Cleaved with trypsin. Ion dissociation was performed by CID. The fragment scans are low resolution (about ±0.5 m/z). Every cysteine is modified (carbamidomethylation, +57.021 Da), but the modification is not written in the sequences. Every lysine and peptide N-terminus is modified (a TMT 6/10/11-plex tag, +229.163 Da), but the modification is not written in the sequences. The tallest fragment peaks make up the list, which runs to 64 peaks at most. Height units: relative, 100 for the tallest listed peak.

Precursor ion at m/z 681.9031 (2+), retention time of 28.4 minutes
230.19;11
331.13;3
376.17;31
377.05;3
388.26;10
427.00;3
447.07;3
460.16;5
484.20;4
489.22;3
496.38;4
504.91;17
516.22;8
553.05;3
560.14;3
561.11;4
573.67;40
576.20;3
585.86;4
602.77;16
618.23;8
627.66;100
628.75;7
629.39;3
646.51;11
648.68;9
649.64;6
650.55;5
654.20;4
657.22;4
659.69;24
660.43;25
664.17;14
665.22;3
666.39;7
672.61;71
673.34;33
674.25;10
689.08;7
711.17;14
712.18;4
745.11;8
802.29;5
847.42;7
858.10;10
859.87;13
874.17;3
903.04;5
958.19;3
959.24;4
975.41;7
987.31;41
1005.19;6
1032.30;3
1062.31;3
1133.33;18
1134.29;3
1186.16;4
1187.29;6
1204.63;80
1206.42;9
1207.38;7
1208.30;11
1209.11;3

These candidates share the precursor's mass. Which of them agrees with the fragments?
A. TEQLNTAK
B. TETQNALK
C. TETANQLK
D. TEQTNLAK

B
Matched b and y ions by option: 7 for A, 12 for B, 9 for C and 10 for D.

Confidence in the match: 99%
Peak labels:
ion	m/z
b1+	331.13
y1+	376.17
y1+ isotope	377.05
b2+	460.16
y2+	489.22
y3+	560.14
b3+	561.11
y4-NH3+	657.22
prec-H2O++	672.61
b4+	689.08
y5+	802.29
b6+	874.17
b7+	987.31
y7+	1032.30